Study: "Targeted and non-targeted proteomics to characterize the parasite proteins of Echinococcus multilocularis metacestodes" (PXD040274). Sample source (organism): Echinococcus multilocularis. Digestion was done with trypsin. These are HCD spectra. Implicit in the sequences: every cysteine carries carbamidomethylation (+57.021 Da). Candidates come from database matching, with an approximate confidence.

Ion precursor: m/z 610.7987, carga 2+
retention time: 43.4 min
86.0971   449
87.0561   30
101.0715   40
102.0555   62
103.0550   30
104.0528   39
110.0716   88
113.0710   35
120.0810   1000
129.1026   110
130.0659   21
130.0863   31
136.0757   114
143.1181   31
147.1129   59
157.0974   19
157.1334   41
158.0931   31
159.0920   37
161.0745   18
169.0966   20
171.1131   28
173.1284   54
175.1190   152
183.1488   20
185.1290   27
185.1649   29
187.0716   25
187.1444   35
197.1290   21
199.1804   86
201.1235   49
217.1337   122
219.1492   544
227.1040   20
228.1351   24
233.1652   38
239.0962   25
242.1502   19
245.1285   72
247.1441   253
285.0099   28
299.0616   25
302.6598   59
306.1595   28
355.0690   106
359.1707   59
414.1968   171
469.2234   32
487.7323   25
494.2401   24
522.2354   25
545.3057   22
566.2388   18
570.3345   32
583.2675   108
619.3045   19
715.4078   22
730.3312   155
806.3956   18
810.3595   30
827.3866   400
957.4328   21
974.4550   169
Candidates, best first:
  FVFPFNYMR (confidence 0.99)
Modifications: none; Molecular formula: C61H81N13O12S; Calculated mass: 1219.5848 Da; Precursor error: -1.6 ppm; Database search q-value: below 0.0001; From protein: Otoferlin (A0A0S4MK67); Position in protein: 1960-1968; Protein's organism: Echinococcus multilocularis; Observed mass: 1219.583 Da; Stretches of unproven order: F1-V2
Identified fragments: 87.0561: immonium N, 104.0528: immonium M, 120.0810: immonium F, 136.0757: immonium Y, 158.0931: y_1-NH3+, 175.1190: y_1+, 217.1337: FP-CO internal, 219.1492: a_2+, 245.1285: FP internal, 247.1441: b_2+, 306.1595: y_2+, 359.1707: PFN internal, 414.1968: y_6++, 469.2234: y_3+, 487.7323: y_7++, 522.2354: PFNY internal, 566.2388: y_4-NH3+, 583.2675: y_4+, 730.3312: y_5+, 810.3595: y_6-NH3+, 827.3866: y_6+, 957.4328: y_7-NH3+, 974.4550: y_7+